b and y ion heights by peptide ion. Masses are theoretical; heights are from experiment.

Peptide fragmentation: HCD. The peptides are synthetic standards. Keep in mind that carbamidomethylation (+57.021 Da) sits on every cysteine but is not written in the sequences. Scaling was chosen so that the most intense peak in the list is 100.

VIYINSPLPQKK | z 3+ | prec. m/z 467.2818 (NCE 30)
147.1128	13 (y1)
213.1598	39 (b2)
250.6632	4 (y4^2)
275.2078	16 (y2)
355.7316	9 (y6^2)
376.2231	5 (b3)
399.2476	6 (y7^2)
403.2664	4 (y3)
456.2691	22 (y8^2)
500.3191	100 (y4)
512.8111	28 (y9^2)
594.3428	92 (y10^2)
613.4032	8 (y5)
650.8848	15 (y11^2)
690.3821	4 (b6)
710.4559	70 (y6)
797.4880	39 (y7)
911.5309	99 (y8)
1024.6150	13 (y9)
1187.6783	1 (y10)

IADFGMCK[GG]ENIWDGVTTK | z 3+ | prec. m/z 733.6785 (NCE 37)
147.1128	33 (y1)
175.1077	3 (y3^2)
185.1284	50 (b2)
248.1605	45 (y2)
300.1554	51 (b3)
349.2082	90 (y3)
448.2766	12 (y4)
504.2453	3 (b5)
505.2980	83 (y5)
620.3250	68 (y6)
635.2858	4 (b6)
806.4043	100 (y7)
919.4883	22 (y8)
1033.5312	21 (y9)
1162.5739	25 (y10)
1280.5398	4 (b10)
1404.7118	6 (y11)
1564.7424	4 (y12)

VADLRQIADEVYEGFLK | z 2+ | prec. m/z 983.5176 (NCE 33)
147.1128	61 (y1)
171.1128	7 (b2)
260.1969	73 (y2)
286.1397	12 (b3)
407.2653	23 (y3)
464.2867	66 (y4)
491.7694	11 (b9^2)
555.3250	18 (b5)
556.2908	47 (b10^2)
593.3293	27 (y5)
605.8250	16 (b11^2)
683.3835	8 (b6)
687.3566	5 (b12^2)
751.8779	4 (b13^2)
756.3926	29 (y6)
780.3887	6 (b14^2)
796.4676	19 (b7)
840.9514	100 (y14^2)
855.4611	8 (y7)
867.5047	16 (b8)
898.4649	6 (y15^2)
982.5316	68 (b9)
984.5037	28 (y8)
1099.5306	9 (y9)
1111.5742	78 (b10)
1170.5677	14 (y10)
1210.6426	81 (b11)
1283.6519	4 (y11)
1373.7059	27 (b12)
1411.7103	4 (y12)
1502.7485	27 (b13)
1559.7700	44 (b14)
1706.8384	25 (b15)
1819.9225	8 (b16)

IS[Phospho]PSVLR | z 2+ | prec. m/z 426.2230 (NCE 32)
175.1190	22 (y1)
281.0897	18 (b2)
286.1818	18 (y5^2)
288.2030	15 (y2)
387.2714	16 (y3)
474.3035	78 (y4)
571.3562	100 (y5)
738.3546	3 (y6)

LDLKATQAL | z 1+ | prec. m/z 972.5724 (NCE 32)
229.1183	27 (b2)
342.2024	33 (b3)
470.2973	35 (b4)
541.3344	100 (b5)
631.3774	32 (y6)
642.3821	61 (b6)
744.4614	57 (y7)
770.4407	37 (b7)
841.4778	37 (b8)

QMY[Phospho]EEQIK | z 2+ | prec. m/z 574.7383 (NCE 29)
147.1128	53 (y1)
260.1064	6 (b2)
260.1969	38 (y2)
388.2554	20 (y3)
445.1888	1 (y6^2)
510.7090	15 (y7^2)
517.2980	37 (y4)
632.1786	1 (b4)
646.3406	38 (y5)
761.2212	7 (b5)
889.3703	100 (y6)
1002.3638	3 (b7)
1020.4108	15 (y7)

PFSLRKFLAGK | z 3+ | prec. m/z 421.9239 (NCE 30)
147.1128	24 (y1)
204.1343	22 (y2)
245.1284	6 (b2)
275.1714	15 (y3)
332.1605	2 (b3)
388.2554	4 (y4)
410.2636	2 (y7^2)
438.7581	2 (b7^2)
466.8056	5 (y8^2)
495.3002	2 (b8^2)
510.3217	68 (y9^2)
530.8187	2 (b9^2)
535.3239	3 (y5)
559.3295	4 (b10^2)
583.8558	100 (y10^2)
663.4188	3 (y6)
876.5090	2 (b7)

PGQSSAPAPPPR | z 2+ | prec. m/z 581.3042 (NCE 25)
155.0815	3 (b2)
272.1717	2 (y2)
283.1401	25 (b3)
369.2245	6 (y3)
370.1721	12 (b4)
457.2041	6 (b5)
466.2773	33 (y4)
504.2671	6 (y10^2)
528.2413	30 (b6)
532.7778	2 (y11^2)
537.3143	4 (y5)
625.2940	2 (b7)
634.3671	100 (y6)
696.3311	19 (b8)
705.4042	22 (y7)
792.4363	17 (y8)
879.4683	24 (y9)
890.4366	2 (b10)
1007.5269	4 (y10)
1064.5483	11 (y11)

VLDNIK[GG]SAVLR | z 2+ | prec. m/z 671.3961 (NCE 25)
175.1190	16 (y1)
213.1598	24 (b2)
288.2030	21 (y2)
328.1867	15 (b3)
387.2714	15 (y3)
442.2296	22 (b4)
450.7849	7 (y7^2)
458.3085	15 (y4)
507.8064	23 (y8^2)
545.3406	62 (y5)
555.3137	26 (b5)
565.3198	78 (y9^2)
621.8619	39 (y10^2)
787.4785	100 (y6)
797.4516	24 (b6)
884.4836	5 (b7)
900.5625	20 (y7)
955.5207	7 (b8)
1014.6055	22 (y8)
1054.5891	10 (b9)
1129.6324	53 (y9)
1167.6732	10 (b10)
1242.7164	2 (y10)

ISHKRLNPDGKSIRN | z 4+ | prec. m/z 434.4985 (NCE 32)
133.0608	5 (y1)
201.1234	6 (b2)
289.1619	12 (y2)
309.1901	4 (y5^2)
337.7008	40 (y6^2)
395.2143	3 (y7^2)
402.2459	16 (y3)
425.2563	10 (b7^2)
443.7407	12 (y8^2)
466.6039	6 (y12^3)
489.2780	100 (y4)
512.2902	28 (y13^3)
531.2961	19 (b9^2)
541.3009	72 (y14^3)
559.8069	5 (b10^2)
617.3729	3 (y5)
635.3547	3 (y11^2)
674.3944	20 (y6)
699.4022	32 (y12^2)
789.4213	6 (y7)
849.5054	3 (b7)
886.4741	6 (y8)